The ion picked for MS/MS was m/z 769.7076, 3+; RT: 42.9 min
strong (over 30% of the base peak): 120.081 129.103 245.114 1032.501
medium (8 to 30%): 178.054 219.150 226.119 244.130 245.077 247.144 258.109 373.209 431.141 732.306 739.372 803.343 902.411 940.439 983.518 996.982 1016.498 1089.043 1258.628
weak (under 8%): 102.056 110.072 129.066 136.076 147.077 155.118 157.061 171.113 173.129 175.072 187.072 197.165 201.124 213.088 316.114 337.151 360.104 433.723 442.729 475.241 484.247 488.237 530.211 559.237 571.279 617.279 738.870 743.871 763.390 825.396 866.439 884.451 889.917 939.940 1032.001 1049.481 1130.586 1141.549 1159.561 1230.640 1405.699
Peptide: SSTPDSVREVTVFVADEDKPE (99%)
Monoisotopic mass: 2306.0914 Da | Precursor error: +4.1 ppm | Share of listed intensity explained: 39% | Bond coverage: 11 of 20 | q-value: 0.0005 | Precursor neutral mass: 2306.101 Da | Order taken from the database: P4-T11, P20-E21
Assigned peaks: 120.081 (Imm-F), 245.114 (y2+), 803.343 (y7+), 258.109 (b3-H2O+), 431.141 (int. ADED), 732.306 (y6+), 1258.628 (b12+), 902.411 (y8+), 373.209 (y3+), 1016.498 (y18++), 617.279 (y5+), 1049.481 (y9+), 360.104 (int. DED), 1159.561 (b11+), 1032.001 (b19++), 102.056 (Imm-E), 1141.549 (b11-H2O+), 488.237 (y4+), 147.077 (a2+), 1405.699 (b13+), 571.279 (b11-H2O++), 1230.640 (a12+), 316.114 (int. ADE), 175.072 (b2+), 157.061 (b2-H2O+)

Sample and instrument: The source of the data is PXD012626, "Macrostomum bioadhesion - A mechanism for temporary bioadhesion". The biological material was derived from Macrostomum lignano. Sample details: strain: DV1; material: tail tissue; extract: deglycosylated. For digestion, Lys-N was used. Spectra from Q Exactive, fragmentation method HCD.